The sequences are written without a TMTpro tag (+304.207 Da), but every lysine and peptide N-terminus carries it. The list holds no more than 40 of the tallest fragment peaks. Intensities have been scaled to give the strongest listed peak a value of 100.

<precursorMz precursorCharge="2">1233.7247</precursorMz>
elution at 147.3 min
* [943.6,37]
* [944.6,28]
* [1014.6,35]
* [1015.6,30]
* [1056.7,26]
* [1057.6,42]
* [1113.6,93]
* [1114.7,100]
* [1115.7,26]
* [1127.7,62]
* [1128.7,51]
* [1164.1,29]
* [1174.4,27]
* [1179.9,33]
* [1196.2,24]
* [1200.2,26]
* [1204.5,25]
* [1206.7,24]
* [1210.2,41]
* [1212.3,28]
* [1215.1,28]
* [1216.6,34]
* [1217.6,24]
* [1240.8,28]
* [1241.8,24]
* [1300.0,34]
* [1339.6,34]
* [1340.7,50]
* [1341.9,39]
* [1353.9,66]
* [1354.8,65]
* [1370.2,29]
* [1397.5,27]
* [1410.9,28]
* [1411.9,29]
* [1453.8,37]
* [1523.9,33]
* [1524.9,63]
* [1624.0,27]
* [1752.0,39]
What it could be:
  PTGGVGAVALLIGPNAPLIFER [high]
Modified residues: only the fixed ones
Formula: C108[13C]7H189N27[15N]2O30
Calculated monoisotopic mass: 2465.4331 Da
Share of listed intensity explained: 42%
Bonds covered: 6 of 21
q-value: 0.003
Protein: Hydroxymethylglutaryl-CoA synthase, cytoplasmic (HMGCS1, Q01581)
Organism: Homo sapiens
Fragment ions: b8+ 943.6, b8+ 13C 944.6, b9+ 1014.6, y9+ 1056.7, y10+ 1113.6, b10+ 1127.7, b10+ 13C 1128.7, b11+ 1240.8, b11+ 13C 1241.8, y12+ 1339.6, b12+ 1353.9, b12+ 13C 1354.8, b13+ 1410.9, b13+ 13C 1411.9, y14+ 1523.9

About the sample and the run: The sample was prepared from Homo sapiens. Conditions of this sample: strain: HEK293T; material: cultured cells; extract: AHA-labelled newly synthesized proteins, streptavidin enrichment. The digestion used trypsin. The measurements used Orbitrap Fusion Lumos as the mass spectrometer and CID for fragmentation. Fragment m/z values are accurate only to about 0.5.